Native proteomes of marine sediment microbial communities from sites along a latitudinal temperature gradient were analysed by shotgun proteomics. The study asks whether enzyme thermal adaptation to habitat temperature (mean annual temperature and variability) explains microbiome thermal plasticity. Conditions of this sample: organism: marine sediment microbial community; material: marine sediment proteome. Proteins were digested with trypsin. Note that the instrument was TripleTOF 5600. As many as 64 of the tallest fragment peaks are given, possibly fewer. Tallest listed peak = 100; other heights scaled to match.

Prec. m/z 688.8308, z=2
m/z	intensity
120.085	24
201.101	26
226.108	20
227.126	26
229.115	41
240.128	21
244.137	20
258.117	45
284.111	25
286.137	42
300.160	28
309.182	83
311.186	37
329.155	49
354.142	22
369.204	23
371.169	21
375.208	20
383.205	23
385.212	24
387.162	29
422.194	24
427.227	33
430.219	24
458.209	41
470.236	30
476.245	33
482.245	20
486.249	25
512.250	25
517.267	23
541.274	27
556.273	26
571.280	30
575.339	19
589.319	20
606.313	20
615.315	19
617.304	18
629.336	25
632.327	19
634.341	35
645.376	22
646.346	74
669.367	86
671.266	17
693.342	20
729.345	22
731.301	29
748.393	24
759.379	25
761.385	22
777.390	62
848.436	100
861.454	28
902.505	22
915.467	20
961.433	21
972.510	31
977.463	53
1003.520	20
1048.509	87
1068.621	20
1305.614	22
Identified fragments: {"y8": 848.436, "y10": 1048.509, "y6": 646.346, "y7": 777.390, "y9": 977.463, "y4": 476.245, "b8": 731.301, "y6-NH3": 629.336, "y7-H2O": 759.379, "y13": 1305.614, "y5": 589.319}
Proposed sequence: AADAAEAMGITAER - near certain, 99%
Formula: C55H93N17O22S | Explained intensity: 26% | Observed mass: 1375.647 Da | Residues the ladder does not order: A2-A4, T11-R14